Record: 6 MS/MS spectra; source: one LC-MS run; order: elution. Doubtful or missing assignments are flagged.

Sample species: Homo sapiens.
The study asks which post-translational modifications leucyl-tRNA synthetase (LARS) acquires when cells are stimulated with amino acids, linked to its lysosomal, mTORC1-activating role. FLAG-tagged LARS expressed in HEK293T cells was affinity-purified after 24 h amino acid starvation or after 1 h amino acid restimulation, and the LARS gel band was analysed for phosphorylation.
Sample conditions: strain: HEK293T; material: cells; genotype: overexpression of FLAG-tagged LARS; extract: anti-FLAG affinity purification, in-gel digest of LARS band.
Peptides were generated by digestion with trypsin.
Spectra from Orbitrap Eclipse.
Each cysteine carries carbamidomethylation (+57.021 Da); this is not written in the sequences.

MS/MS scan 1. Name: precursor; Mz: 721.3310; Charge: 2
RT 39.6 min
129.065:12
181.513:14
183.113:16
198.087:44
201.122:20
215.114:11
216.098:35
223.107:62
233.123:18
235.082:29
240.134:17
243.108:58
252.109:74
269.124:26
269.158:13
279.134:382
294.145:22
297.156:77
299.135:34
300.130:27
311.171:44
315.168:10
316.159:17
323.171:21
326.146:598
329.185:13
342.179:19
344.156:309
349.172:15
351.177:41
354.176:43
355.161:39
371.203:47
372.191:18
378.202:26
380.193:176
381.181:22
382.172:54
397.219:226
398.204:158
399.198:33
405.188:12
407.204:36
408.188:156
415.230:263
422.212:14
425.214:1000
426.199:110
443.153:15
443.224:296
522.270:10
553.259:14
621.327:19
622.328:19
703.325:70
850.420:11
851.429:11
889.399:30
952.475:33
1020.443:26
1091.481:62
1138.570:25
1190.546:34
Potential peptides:
  NHVAMWPEQSDK, probable
Mods: none; Species: Homo sapiens; Cleavage: one end was not made by the enzyme
Assignments: 349.17: y3; 703.33: y6; 889.40: y7; 1020.44: y8; 1091.48: y9; 1190.55: y10; 252.11: b2; 351.18: b3; 422.21: b4; 553.26: b5; 235.08: b2-NH3; 405.19: b4-NH3

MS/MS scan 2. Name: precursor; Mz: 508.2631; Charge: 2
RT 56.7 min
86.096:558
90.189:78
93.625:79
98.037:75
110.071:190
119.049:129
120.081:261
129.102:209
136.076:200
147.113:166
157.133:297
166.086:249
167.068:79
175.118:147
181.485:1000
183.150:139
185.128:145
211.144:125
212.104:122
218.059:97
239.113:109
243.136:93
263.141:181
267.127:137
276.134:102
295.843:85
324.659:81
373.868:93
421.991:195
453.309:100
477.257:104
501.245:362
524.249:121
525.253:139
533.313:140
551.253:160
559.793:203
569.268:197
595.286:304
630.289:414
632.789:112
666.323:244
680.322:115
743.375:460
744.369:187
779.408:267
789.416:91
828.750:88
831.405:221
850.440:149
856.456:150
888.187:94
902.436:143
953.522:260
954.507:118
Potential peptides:
  LASGEHIAAF, confident
Mods: none; Species: Homo sapiens; Cleavage: one end was not made by the enzyme
Assignments: 166.09: y1; 744.37: y7; 831.41: y8; 902.44: y9; 185.13: b2; 595.29: b6; 779.41: b8; 850.44: b9; 157.13: a2; 86.10: imm. L/I; 110.07: imm. H; 120.08: imm. F

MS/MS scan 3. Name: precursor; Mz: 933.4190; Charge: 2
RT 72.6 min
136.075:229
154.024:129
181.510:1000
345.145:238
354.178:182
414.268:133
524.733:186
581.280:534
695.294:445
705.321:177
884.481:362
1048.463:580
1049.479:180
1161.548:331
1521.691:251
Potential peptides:
  HAQPTCPGAQLCTVYY, probable
Mods: only the fixed ones; Species: Homo sapiens; Cleavage: one end was not made by the enzyme
Assignments: 345.15: y2; 695.29: b6; 1048.46: b10; 524.73: b10++; 1161.55: b11; 581.28: b11++; 1521.69: b14; 354.18: internal PGAQ; 136.08: imm. Y

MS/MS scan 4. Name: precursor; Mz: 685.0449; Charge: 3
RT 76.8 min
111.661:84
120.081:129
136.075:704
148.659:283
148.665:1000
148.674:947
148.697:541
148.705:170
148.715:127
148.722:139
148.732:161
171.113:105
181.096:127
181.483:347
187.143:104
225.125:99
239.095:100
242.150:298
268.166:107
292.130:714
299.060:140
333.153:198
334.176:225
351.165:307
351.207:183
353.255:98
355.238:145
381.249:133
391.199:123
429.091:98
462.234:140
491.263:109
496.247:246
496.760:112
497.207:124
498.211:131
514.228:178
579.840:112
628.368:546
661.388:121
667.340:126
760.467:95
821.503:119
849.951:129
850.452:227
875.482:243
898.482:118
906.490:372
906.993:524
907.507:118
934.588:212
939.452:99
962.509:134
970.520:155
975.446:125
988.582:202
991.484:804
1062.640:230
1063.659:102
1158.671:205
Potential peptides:
  IQLVRPGVAQPEDTVQFR, probable
Mods: none; Species: Homo sapiens; Cleavage: one end was not made by the enzyme
Assignments: 991.48: y8; 496.25: y8++; 849.95: y15++; 906.49: y16++; 970.52: y17++; 242.15: b2; 355.24: b3; 934.59: b9; 1062.64: b10; 225.13: b2-NH3; 120.08: imm. F; 850.45: y15++ isotope; 906.99: y16++ isotope

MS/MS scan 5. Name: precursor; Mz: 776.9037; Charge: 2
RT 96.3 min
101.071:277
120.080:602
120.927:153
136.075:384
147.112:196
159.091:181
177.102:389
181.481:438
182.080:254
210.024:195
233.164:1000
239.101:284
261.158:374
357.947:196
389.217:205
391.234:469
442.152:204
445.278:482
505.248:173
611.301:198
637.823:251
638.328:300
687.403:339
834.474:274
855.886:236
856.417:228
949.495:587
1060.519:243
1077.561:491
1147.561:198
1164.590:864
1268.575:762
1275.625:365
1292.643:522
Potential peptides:
  FIQSQDFLEGLQK, confident
Mods: none; Species: Homo sapiens; Cleavage: one end was not made by the enzyme
Assignments: 147.11: y1; 445.28: y4; 687.40: y6; 834.47: y7; 949.50: y8; 1077.56: y9; 1164.59: y10; 1292.64: y11; 261.16: b2; 389.22: b3; 1060.52: y9-NH3; 1275.63: y11-NH3; 637.82: y11-H2O++; 233.16: a2; 101.07: imm. Q; 120.08: imm. F; 638.33: y11-H2O++ isotope

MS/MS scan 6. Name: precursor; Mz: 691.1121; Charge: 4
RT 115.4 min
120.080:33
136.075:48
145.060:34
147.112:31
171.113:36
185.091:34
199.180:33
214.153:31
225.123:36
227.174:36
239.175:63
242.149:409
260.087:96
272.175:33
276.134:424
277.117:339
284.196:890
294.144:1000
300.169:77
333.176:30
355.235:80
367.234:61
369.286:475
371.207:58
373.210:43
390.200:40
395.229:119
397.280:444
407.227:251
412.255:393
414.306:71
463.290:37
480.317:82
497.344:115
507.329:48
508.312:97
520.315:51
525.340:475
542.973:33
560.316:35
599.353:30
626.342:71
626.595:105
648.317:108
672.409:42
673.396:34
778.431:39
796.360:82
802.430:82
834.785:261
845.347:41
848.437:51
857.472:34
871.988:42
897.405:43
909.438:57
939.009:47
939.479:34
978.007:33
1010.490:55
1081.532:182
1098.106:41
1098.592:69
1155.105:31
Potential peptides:
  SGDPPLGALLAVEHVKDDVSISVEEGK, unlikely
Assignments: 147.11: y1; 333.18: y3; 648.32: y6; 848.44: y8; 802.43: y23+++; 834.79: y24+++; 626.34: y24++++; 145.06: b2; 260.09: b3; 626.60: y24++++ isotope